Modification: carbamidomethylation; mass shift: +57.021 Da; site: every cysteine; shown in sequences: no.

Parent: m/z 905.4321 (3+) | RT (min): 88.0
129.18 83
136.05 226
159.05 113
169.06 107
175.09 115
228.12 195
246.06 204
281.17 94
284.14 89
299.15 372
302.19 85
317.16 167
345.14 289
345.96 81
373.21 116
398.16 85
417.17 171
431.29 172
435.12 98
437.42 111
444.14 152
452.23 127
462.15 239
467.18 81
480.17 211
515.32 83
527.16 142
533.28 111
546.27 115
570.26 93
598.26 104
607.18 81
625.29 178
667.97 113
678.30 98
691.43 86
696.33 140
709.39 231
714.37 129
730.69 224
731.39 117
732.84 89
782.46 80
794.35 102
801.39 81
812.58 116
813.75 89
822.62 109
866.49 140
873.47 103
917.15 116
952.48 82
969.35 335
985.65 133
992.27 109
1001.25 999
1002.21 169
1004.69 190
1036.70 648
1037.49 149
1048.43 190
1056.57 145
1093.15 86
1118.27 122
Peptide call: TGSAYYAPATSGIAM(+15.99)AEAYLYDQKR
ID confidence: high
Modified residues: oxidation on M15
Formula: C120H180N30O40S
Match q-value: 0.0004
Neutral mass: 2713.274 Da
Residues the ladder does not order: T1-G2, S11-E17, Y19-L20, Q23-K24
Peaks accounted for: {"y18²⁺": 1001.25, "y19²⁺": 1036.70, "b4-H2O": 299.15, "y5": 709.39, "imm(Y)": 136.05, "b5": 480.17, "b3": 246.06, "b3-H2O": 228.12, "b6-H2O": 625.29, "y3": 431.29, "b4": 317.16, "y8": 1056.57, "y15²⁺": 866.49, "b7-H2O": 696.33, "y7": 985.65, "b7": 714.37, "a5": 452.23, "y20²⁺": 1118.27, "y16²⁺": 917.15, "y1": 175.09, "y4": 546.27, "b2": 159.05, "y19³⁺ or y5-H2O": 691.43, "y17²⁺": 952.48}

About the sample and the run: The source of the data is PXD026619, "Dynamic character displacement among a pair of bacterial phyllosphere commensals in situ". Species in the dataset: Rhizobium sp. Leaf68 and Sphingomonas sp. Leaf257. Digestion of the proteins employed trypsin. The instrument was Orbitrap Fusion, and the fragmentation method was HCD. Fragments were measured at unit resolution, so match them within 0.5 m/z.